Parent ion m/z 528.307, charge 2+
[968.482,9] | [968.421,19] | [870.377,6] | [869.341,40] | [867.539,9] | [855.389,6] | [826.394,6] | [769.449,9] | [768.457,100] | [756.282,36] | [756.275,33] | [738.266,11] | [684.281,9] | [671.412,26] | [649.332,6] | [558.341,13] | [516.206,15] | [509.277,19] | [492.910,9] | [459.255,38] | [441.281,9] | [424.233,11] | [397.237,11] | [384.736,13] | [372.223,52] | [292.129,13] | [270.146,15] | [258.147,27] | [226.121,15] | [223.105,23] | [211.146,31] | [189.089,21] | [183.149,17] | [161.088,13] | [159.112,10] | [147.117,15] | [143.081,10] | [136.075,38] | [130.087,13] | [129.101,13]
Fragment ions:
768.457 → y7
372.223 → y3
459.255 → y4
258.147 → y2-NH3
671.412 → y6
189.089 → b2
270.146 → b3-H2O
130.087 → y1-NH3
384.736 → y7^2+
867.539 → y8
Top hit: TSVPLVSPQK [0.99]
Modifications: none
Molecular formula: C47H82N12O15
Calculated mass: 1054.6023 Da
Matched intensity: 40%
Bond coverage: 5 of 9
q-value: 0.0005
Source protein: MD-2-related lipid-recognition domain-containing protein (LOC100357920, G1TZT5)
Protein positions: 78-87

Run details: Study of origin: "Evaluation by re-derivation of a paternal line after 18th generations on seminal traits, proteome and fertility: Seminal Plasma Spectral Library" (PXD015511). Derived from Oryctolagus cuniculus. Recorded for this sample: strain: paternal line R; material: seminal plasma; extract: 1D SDS-PAGE gel slices, in-gel trypsin digest. Digestion enzyme: trypsin. The experiment used TripleTOF 5600 as its mass spectrometer.